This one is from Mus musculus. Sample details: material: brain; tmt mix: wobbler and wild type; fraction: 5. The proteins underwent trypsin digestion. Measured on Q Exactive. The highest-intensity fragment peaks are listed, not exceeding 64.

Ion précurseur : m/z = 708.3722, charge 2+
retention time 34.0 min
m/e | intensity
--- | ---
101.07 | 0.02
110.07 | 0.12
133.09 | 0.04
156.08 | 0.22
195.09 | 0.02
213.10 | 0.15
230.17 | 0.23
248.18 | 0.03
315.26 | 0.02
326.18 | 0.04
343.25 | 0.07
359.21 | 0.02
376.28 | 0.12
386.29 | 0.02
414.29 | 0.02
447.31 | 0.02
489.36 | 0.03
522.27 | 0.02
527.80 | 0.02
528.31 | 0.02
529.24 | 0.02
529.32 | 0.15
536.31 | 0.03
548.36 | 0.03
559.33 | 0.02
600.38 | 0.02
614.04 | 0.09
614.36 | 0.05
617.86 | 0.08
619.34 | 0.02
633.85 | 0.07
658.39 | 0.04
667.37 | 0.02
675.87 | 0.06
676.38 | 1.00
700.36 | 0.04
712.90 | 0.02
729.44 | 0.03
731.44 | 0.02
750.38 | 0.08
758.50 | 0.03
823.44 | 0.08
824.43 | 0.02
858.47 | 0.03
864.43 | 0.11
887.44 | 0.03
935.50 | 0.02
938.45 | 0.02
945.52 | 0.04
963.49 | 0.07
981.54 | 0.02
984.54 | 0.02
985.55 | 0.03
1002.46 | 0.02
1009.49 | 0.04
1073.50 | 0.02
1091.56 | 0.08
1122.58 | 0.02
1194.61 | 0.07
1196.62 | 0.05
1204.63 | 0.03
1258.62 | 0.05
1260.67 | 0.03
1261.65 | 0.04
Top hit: (tmt)-IADFGM(ox)C(cam)K(tmt)
Posterior probability: 70%
Alternative assignments: (tmt)-LADFGM(ox)C(cam)K(tmt) (confidence 30%)
Fragment assignments (first sequence): 676.38: b(4); 230.17: whole tag; 529.32: b(3); 376.28: y(1); 823.44: y(5)-CH4SO; 343.25: b(1); 887.44: y(5); 536.31: y(2); 1002.46: y(6); 315.26: a(1); 619.34: y(3)-CH4SO; 414.29: b(2); 386.29: a(2); 1073.50: y(7)